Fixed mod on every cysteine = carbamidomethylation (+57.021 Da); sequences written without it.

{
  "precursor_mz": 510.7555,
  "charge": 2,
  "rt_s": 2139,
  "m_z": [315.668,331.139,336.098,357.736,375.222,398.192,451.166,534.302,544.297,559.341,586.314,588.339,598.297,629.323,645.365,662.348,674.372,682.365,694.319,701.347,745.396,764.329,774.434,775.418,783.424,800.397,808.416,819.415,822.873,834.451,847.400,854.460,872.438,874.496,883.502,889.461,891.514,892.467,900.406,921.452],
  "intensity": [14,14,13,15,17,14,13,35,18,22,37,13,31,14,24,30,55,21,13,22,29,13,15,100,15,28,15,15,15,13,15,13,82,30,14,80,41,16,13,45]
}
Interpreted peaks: 559.341 y5; 674.372 y6; 775.418 y7; 872.438 y8-NH3; 889.461 y8
Call: MNTDILEGK
P(correct): 98%
Other candidates: none
Mods: none
Molecular formula: C42H73N11O16S
Intensity explained: 33%
Backbone bonds with an ion: 4 of 8
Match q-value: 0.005
Neutral mass: 1019.496 Da
Order not fixed by the main ion series: I5-K9

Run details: Digestion protease: trypsin. Mass spectrometer: timsTOF Pro.